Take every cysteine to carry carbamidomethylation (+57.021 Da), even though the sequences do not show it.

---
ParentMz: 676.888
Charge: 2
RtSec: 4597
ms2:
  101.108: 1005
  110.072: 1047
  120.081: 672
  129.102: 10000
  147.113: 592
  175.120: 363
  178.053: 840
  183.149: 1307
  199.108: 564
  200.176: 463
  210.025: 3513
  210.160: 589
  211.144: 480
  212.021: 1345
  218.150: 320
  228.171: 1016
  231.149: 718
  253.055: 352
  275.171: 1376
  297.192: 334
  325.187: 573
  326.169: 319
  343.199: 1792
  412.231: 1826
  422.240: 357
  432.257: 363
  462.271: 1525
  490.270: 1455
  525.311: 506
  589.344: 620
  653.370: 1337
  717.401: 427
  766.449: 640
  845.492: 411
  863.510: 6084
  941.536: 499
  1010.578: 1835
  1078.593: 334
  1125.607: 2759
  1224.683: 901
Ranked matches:
1. KVDFPIGALHGAK (confidence 0.99)
Calculated mass: 1351.7612 Da; Explained intensity: 80%; Measured neutral mass: 1351.761 Da
Matched peaks:
  101.108 a1
  110.072 immonium H
  120.081 immonium F
  129.102 y1-H2O
  147.113 y1
  200.176 a2
  210.160 b2-H2O
  211.144 b2-NH3
  218.150 y2
  228.171 b2
  275.171 y3
  325.187 b3-H2O
  326.169 b3-NH3
  343.199 b3
  412.231 y4
  432.257 y9++
  462.271 b9-H2O++
  490.270 b4
  525.311 y5
  589.344 int PIGALH
  653.370 y7
  766.449 y8
  863.510 y9
  941.536 b9
  1010.578 y10
  1078.593 b10
  1125.607 y11
  1224.683 y12

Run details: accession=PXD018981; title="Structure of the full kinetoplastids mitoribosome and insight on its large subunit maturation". Organisms in this study: Leishmania tarentolae and Trypanosoma cruzi cruzi. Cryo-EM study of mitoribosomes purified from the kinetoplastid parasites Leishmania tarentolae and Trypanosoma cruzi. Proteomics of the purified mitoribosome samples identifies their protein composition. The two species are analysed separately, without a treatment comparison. The proteins were cleaved with trypsin. Instrument for these spectra: Q Exactive.